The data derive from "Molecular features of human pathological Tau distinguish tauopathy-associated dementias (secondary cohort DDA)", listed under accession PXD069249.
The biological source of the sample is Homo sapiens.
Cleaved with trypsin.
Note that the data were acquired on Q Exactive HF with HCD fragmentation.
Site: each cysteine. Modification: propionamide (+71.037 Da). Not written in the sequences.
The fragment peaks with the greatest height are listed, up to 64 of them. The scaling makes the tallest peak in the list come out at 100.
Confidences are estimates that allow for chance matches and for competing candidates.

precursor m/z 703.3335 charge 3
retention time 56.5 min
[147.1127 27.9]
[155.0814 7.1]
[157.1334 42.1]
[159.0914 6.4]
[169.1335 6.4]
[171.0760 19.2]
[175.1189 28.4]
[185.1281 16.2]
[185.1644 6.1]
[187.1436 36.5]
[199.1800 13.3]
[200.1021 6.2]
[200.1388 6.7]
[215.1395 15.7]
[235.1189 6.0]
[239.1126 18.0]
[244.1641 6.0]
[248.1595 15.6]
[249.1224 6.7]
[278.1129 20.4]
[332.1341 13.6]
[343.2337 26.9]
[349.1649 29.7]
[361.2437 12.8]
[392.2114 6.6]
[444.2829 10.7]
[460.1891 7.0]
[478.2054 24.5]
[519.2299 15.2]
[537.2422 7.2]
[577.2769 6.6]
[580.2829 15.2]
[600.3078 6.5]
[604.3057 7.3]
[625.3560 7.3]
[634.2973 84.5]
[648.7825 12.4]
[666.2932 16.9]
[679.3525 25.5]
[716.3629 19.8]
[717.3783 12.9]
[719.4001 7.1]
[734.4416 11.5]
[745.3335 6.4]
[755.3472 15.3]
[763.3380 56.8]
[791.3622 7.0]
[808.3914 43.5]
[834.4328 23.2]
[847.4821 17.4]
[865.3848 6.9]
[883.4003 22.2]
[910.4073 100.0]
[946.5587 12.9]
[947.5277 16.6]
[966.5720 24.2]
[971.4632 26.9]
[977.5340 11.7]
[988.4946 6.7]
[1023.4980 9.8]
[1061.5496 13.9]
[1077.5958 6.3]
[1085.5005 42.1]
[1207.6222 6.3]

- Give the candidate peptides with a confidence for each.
    THNLNVEYNIFEGVECR	secure

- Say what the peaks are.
  y_1 at 175.1189; b_2 at 239.1126; YN internal at 278.1129; y_2-17 at 332.1341; y_2 at 349.1649; GVEC internal at 460.1891; y_3 at 478.2054; y_4 at 577.2769; b_5 at 580.2829; y_5 at 634.2973; b_6 at 679.3525; y_6-18 at 745.3335; y_6 at 763.3380; b_7-17 at 791.3622; b_7 at 808.3914; y_7 at 910.4073; b_8 at 971.4632; y_8 at 1023.4980; b_9 at 1085.5005

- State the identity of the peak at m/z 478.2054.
  For m/z 478.2054, the assignment is y_3: the last 3 residues (ECR), charge 1+.

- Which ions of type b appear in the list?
  b2, b5, b6, b7, b8 and b9.

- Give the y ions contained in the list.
  y1, y2, y3, y4, y5, y6, y7 and y8.